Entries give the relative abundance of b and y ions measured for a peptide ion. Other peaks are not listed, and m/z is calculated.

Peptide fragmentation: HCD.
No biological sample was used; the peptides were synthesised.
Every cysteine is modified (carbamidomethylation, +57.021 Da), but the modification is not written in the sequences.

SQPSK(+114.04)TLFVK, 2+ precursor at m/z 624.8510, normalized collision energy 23
147.1128	2	y1
216.0979	36	b2
246.1812	1	y2
393.2496	2	y3
517.3057	100	y8^2
607.3813	1	y5
936.5513	2	y7
1033.6040	64	y8
1102.5891	2	b9

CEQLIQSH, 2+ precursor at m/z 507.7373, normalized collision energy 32
156.0768	100	y1
243.1088	81	y2
290.0805	78	b2
371.1674	43	y3
418.1391	77	b3
484.2514	65	y4
531.2231	22	b4
597.3355	52	y5
725.3940	24	y6
854.4366	13	y7

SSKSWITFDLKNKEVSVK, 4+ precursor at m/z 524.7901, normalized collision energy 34
147.1128	37	y1
175.0713	7	b2
246.1812	10	y2
288.6425	7	b5^2
303.1663	7	b3
333.2133	19	y3
345.1845	3	b6^2
348.8853	3	y9^3
390.1983	9	b4
395.7083	11	b7^2
432.2816	14	y4
436.2504	9	y11^3
466.2822	16	y8^2
469.9329	10	y12^3
522.8242	42	y9^2
561.3243	13	y5
576.2776	50	b5
580.3377	53	y10^2
641.3630	5	y16^3
653.8719	71	y11^2
670.3737	3	y17^3
689.3617	15	b6
704.3958	100	y12^2
760.9377	6	y13^2
790.4094	5	b7
803.4622	20	y7
853.9774	2	y14^2
897.4935	5	y15^2
931.5571	9	y8
1044.6411	2	y9
1052.5048	1	b9
1159.6681	4	y10

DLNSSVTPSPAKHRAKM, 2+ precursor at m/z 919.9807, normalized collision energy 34
229.1183	17	b2
278.1533	2	y2
343.1612	22	b3
349.1904	2	y3
430.1932	15	b4
469.7713	9	y8^2
505.2915	12	y4
513.2873	3	y9^2
517.2253	7	b5
561.8137	19	y10^2
612.3375	22	y11^2
616.2937	3	b6
642.3504	23	y5
661.8717	5	y12^2
705.3878	9	y13^2
717.3414	7	b7
745.8892	5	b14^2
748.9037	10	y14^2
770.4454	7	y6
781.4077	2	b15^2
805.9252	14	y15^2
841.4825	3	y7
845.4552	21	b16^2
862.4672	13	y16^2
938.5353	24	y8
1025.5673	9	y9
1122.6201	100	y10
1223.6677	36	y11
1322.7362	8	y12
1409.7682	3	y13

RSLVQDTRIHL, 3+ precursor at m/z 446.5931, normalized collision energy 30
132.1019	22	y1
228.6501	1	b4^2
244.1404	15	b2
269.1608	11	y2
269.6766	1	y4^2
292.6794	1	b5^2
320.2005	100	y5^2
357.2245	39	b3
377.7140	1	y6^2
382.2449	2	y3
441.7432	3	y7^2
456.2929	31	b4
478.7672	64	b8^2
491.2774	2	y8^2
535.3093	36	b9^2
538.3460	3	y4
584.3515	3	b5
591.3355	1	y10^2
603.8387	68	b10^2
639.3937	11	y5
699.3784	62	b6
754.4206	16	y6
882.4792	8	y7

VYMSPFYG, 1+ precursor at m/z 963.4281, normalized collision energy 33
239.1026	28	y2
263.1390	85	b2
386.1711	24	y3
394.1795	18	b3
481.2115	15	b4
483.2238	100	y4
570.2559	25	y5
578.2643	5	b5
725.3327	6	b6

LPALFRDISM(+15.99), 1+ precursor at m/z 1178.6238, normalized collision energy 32
166.0532	13	y1
211.1441	18	b2
282.1812	56	b3
395.2653	22	b4
542.3337	25	b5
698.4348	63	b6
813.4617	100	b7
926.5458	21	b8
1013.5778	69	b9